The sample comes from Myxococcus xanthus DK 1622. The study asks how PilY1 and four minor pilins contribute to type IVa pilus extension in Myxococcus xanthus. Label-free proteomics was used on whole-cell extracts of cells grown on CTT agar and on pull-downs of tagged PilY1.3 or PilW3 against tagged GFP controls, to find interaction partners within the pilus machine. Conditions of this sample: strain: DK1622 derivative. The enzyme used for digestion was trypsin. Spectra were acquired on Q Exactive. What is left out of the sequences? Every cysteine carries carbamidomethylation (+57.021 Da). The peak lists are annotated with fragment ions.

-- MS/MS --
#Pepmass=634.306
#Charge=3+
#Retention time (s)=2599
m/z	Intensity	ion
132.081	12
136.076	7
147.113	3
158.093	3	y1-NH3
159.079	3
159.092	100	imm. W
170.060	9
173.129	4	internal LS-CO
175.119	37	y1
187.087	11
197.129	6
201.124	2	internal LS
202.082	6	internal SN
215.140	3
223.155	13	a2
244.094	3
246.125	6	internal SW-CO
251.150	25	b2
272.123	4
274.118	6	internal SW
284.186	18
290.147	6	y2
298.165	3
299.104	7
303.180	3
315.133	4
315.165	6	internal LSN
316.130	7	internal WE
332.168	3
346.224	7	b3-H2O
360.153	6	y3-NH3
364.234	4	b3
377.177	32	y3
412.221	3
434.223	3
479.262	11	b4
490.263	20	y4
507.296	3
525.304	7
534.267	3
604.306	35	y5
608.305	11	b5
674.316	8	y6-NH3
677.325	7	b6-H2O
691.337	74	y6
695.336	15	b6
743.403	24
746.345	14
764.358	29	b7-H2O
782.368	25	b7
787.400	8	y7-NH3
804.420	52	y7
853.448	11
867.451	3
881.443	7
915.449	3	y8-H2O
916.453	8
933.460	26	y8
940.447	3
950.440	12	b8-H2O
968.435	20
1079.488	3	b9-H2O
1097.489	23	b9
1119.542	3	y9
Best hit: HLLDESSWELSNISDR
Estimated confidence: almost certain, 99%
Modified residues: none
Theoretical neutral mass: 1899.8963 Da
Explained intensity: 75%
Protein: Terpene synthase (MXAN_6247, Q1CYZ7)
Protein's organism: Myxococcus xanthus
Order not fixed by the main ion series: H1-L2